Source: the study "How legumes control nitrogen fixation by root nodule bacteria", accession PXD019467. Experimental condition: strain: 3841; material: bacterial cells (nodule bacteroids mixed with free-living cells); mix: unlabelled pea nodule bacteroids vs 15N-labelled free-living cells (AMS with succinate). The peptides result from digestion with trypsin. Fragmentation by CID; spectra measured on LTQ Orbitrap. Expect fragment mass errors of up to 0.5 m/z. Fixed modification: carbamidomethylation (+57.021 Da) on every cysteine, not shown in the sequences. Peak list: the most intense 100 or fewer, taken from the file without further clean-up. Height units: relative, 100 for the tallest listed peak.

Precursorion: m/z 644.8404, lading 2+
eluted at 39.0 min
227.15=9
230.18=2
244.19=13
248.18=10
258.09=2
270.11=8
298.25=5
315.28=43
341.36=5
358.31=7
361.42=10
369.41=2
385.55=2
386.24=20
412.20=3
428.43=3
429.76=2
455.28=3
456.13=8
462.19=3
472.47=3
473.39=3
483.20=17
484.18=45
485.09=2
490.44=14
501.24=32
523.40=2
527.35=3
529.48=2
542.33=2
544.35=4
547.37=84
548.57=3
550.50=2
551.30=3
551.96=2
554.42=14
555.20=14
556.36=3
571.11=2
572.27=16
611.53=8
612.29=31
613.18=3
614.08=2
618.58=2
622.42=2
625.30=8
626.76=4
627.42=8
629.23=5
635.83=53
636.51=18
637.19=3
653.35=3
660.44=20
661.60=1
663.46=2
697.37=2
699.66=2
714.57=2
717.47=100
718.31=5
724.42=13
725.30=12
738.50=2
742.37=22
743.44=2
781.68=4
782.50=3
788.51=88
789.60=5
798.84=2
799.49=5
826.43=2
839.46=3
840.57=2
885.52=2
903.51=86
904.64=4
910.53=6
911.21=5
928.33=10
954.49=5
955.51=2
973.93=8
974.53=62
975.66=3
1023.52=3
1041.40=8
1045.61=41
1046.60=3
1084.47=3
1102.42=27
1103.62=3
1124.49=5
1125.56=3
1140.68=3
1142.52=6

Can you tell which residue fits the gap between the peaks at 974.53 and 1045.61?
The separation is 71.08, consistent with alanine (A) at residue mass 71.04.

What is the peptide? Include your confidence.
WGAADAGIGELTK 0.90

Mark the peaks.
227.15 is b2-NH3+, 230.18 is y2-H2O+, 244.19 is b2+, 248.18 is y2+, 315.28 is b3+, 358.31 is a4+, 361.42 is y3+, 386.24 is b4+, 483.20 is b5-H2O+, 490.44 is y4+, 501.24 is b5+, 544.35 is a6+, 547.37 is y5+, 548.57 is y5+ 13C, 554.42 is b6-H2O+, 572.27 is b6+, 629.23 is b7+, 635.83 is precursor-H2O++, 660.44 is y6+, 661.60 is y6+ 13C, 717.47 is y7+, 718.31 is y7+ 13C, 724.42 is b8-H2O+, 742.37 is b8+, 743.44 is b8+ 13C, 788.51 is y8+, 789.60 is y8+ 13C, 799.49 is b9+, 885.52 is y9-H2O+, 903.51 is y9+, 904.64 is y9+ 13C, 910.53 is b10-H2O+, 928.33 is b10+, 974.53 is y10+, 975.66 is y10+ 13C, 1023.52 is b11-H2O+, 1045.61 is y11+, 1046.60 is y11+ 13C, 1124.49 is b12-H2O+, 1125.56 is b12-H2O+ 13C, 1142.52 is b12+

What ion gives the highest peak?
The signal at m/z 717.47 corresponds to y7+, namely the last 7 residues (GIGELTK), charge 1+.

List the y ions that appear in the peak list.
y2, y3, y4, y5, y6, y7, y8, y9, y10 and y11.

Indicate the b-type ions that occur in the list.
b2, b3, b4, b5, b6, b7, b8, b9, b10 and b12.

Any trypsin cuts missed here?
None present.